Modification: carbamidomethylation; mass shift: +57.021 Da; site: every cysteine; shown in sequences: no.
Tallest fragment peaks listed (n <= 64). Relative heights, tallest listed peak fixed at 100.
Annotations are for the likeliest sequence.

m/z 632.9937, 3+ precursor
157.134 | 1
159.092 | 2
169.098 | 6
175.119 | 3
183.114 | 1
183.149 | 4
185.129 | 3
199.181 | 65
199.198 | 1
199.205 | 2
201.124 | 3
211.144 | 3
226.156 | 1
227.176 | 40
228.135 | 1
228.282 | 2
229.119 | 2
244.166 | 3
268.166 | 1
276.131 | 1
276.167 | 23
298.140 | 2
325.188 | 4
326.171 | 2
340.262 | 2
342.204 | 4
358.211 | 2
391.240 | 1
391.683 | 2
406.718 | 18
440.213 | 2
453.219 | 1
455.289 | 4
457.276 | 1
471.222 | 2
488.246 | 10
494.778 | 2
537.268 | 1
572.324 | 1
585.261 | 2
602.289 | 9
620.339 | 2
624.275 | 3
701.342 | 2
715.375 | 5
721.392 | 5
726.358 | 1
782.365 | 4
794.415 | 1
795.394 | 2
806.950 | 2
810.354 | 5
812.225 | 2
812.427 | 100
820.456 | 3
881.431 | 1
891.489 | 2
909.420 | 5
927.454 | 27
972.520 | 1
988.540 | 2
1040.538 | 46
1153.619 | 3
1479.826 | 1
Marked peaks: [(244.166, "y(2)+ +PK"), (358.211, "y(3)+ +N"), (457.276, "y(4)+ +V"), (620.339, "y(5)+ +Y"), (721.392, "y(6)+ +T"), (820.456, "y(7)+ +V"), (891.489, "y(8)+ +A"), (988.540, "y(9)+ +P"), (494.778, "y(9)++"), (229.119, "b(2)+ +DL"), (624.275, "b(7)+"), (810.354, "b(8)+ +W"), (909.420, "b(9)+ +V"), (226.156, "y(2)-H2O+"), (298.140, "b(3)-H2O+"), (201.124, "a(2)+"), (881.431, "a(9)+"), (159.092, "imm W")]
Peptide: DLSHGGGWVPAVTYVNPK
Assignment confidence: strong
PTMs: none; Mass error: +3.3 ppm; Backbone bonds with an ion: 11 of 17; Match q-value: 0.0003; Residues the ladder does not order: D1-L2, S3-G7, P17-K18

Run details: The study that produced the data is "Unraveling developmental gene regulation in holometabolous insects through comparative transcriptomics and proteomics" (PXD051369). Derived from Bombyx mori. The sample: material: whole animal; time: pupa, day 3 post-pupation; stage: pupa. Digest: trypsin. These are HCD spectra acquired on Orbitrap Exploris 480.